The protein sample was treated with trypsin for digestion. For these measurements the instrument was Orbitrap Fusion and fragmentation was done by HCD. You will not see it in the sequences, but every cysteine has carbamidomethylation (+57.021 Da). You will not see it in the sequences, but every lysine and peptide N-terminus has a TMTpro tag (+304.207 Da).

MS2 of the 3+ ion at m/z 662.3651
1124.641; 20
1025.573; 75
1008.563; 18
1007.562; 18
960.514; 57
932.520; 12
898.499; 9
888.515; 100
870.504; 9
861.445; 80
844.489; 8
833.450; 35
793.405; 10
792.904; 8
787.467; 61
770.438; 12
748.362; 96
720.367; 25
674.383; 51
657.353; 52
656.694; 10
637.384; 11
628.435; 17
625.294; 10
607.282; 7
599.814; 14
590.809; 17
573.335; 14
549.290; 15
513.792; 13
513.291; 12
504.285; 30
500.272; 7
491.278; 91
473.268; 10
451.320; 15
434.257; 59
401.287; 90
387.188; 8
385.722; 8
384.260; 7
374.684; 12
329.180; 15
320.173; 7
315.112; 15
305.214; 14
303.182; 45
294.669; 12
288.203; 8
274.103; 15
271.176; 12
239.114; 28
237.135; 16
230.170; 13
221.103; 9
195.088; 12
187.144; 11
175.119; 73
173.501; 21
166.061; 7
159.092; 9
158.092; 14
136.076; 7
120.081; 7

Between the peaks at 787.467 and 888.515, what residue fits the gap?
The gap amounts to 101.048; the matching residue is threonine (T) at residue mass 101.048.

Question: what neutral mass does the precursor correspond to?
1984.073 Da, the result of (m/z minus 1.00728) times 3.

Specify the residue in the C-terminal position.
Arginine, R.

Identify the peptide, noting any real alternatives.
EGPCLVHTITGDLLR (prob. 99%)

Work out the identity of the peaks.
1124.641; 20 [y10]
1025.573; 75 [y9]
1008.563; 18 [y9-H2O isotope]
1007.562; 18 [y9-H2O]
960.514; 57 [b6]
932.520; 12 [a6]
898.499; 9 [unassigned]
888.515; 100 [y8]
870.504; 9 [y8-H2O]
861.445; 80 [b5]
844.489; 8 [unassigned]
833.450; 35 [a5]
793.405; 10 [b12^2+ isotope]
792.904; 8 [b12^2+]
787.467; 61 [y7]
770.438; 12 [y7-NH3]
748.362; 96 [b4]
720.367; 25 [a4]
674.383; 51 [y6]
657.353; 52 [y6-NH3]
656.694; 10 [prec-NH3^3+]
637.384; 11 [unassigned]
628.435; 17 [unassigned]
625.294; 10 [unassigned]
607.282; 7 [unassigned]
599.814; 14 [b8^2+]
590.809; 17 [b8-H2O^2+]
573.335; 14 [y5]
549.290; 15 [b7^2+]
513.792; 13 [y9^2+ isotope]
513.291; 12 [y9^2+]
504.285; 30 [y9-H2O^2+]
500.272; 7 [unassigned]
491.278; 91 [b2]
473.268; 10 [b2-H2O]
451.320; 15 [unassigned]
434.257; 59 [b1]
401.287; 90 [y3]
387.188; 8 [internal ITGD]
385.722; 8 [y7-NH3^2+]
384.260; 7 [y3-NH3]
374.684; 12 [unassigned]
329.180; 15 [y6-NH3^2+]
320.173; 7 [unassigned]
315.112; 15 [internal GPC]
305.214; 14 [tag ion]
303.182; 45 [unassigned]
294.669; 12 [unassigned]
288.203; 8 [y2]
274.103; 15 [internal TGD]
271.176; 12 [y2-NH3]
239.114; 28 [internal HT]
237.135; 16 [internal VH]
230.170; 13 [unassigned]
221.103; 9 [internal HT-H2O]
195.088; 12 [unassigned]
187.144; 11 [unassigned]
175.119; 73 [y1]
173.501; 21 [unassigned]
166.061; 7 [unassigned]
159.092; 9 [unassigned]
158.092; 14 [y1-NH3]
136.076; 7 [unassigned]
120.081; 7 [unassigned]

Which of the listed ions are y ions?
y1, y2, y3, y5, y6, y7, y8, y9 and y10.

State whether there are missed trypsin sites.
None.